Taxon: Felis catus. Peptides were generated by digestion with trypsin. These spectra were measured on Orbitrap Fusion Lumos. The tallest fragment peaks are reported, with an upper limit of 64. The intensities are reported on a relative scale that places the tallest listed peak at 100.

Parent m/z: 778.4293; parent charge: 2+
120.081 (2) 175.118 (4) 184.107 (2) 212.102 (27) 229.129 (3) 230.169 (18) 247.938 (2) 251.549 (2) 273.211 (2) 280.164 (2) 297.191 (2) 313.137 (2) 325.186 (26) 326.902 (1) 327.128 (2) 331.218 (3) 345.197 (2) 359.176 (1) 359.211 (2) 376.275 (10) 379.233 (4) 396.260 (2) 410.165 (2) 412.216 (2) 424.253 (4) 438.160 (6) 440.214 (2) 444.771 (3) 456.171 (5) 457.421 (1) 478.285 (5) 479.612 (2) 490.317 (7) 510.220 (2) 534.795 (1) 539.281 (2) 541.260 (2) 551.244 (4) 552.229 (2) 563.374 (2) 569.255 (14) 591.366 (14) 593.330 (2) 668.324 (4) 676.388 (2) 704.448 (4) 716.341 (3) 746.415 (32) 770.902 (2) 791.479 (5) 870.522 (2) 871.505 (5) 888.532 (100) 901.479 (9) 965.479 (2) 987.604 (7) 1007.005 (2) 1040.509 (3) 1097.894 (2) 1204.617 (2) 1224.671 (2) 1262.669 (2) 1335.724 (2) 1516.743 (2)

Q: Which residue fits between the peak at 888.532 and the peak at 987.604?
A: The match is valine (V): gap 99.072, residue mass 99.068.

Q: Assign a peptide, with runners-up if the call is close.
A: EDPNLVPSITNK(tmt) (confidence 99%)

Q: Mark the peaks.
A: 888.532 (y6), 212.102 (PN internal), 325.186 (PNL internal), 230.169 (intact tag), 591.366 (y3), 569.255 (b5), 376.275 (y1), 987.604 (y7), 490.317 (y2), 438.160 (b4-H2O), 791.479 (y5), 871.505 (y6-NH3), 456.171 (b4), 668.324 (b6), 551.244 (b5-H2O), 424.253 (PNLV internal), 704.448 (y4), 444.771 (y6^2), 541.260 (a5), 184.107 (PN-CO internal), 327.128 (DPN internal), 870.522 (y6-H2O), 440.214 (DPNL internal), 552.229 (b5-NH3)

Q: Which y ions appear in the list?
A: y1, y2, y3, y4, y5, y6 and y7.

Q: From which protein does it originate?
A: Cytochrome c oxidase subunit 5B, mitochondrial (COX5B, A0ABI7XDT4), residues 75 to 86.